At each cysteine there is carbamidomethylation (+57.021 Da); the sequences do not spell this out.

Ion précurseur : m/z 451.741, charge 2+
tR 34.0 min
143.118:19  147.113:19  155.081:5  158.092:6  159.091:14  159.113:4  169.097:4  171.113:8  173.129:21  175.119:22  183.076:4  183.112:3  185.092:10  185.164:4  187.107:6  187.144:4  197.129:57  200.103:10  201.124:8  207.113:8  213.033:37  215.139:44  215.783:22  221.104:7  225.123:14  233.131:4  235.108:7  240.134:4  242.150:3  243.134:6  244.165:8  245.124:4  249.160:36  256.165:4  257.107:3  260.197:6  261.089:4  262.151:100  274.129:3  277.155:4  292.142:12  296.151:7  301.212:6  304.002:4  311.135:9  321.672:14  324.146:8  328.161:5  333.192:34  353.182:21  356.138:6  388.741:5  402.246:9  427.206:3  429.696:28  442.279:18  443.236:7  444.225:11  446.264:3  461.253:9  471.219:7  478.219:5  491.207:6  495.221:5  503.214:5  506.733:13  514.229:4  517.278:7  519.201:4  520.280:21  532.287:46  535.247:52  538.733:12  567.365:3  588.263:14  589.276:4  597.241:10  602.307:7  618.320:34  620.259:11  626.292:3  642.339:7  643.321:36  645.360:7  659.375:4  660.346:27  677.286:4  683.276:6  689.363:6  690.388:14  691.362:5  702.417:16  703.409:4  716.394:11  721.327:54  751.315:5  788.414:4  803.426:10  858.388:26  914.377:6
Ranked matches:
- EIQAQWK, probability 98%
Modifications: none
Elemental formula: C41H63N11O12
Theoretical neutral mass: 901.4658 Da
Intensity explained: 22%
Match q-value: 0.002
From protein: glutamate carboxypeptidase II (FOLH1, F1MUP1)
Location: 95-101
Species: Bos taurus
Labelled peaks: [(147.113, "y1"), (159.091, "imm(W)"), (215.139, "a2"), (225.123, "b2-H2O"), (243.134, "b2"), (328.161, "internal QAQ"), (333.192, "y2"), (353.182, "b3-H2O"), (444.225, "y3-NH3"), (461.253, "y3"), (532.287, "y4"), (643.321, "y5-NH3"), (660.346, "y5")]

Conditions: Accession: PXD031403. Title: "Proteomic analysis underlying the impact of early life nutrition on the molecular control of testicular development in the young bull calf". Taxonomy: Bos taurus. Recorded for this sample: material: testes parenchyma. The peptides result from digestion with trypsin. Acquisition details: instrument Q Exactive, fragmentation HCD.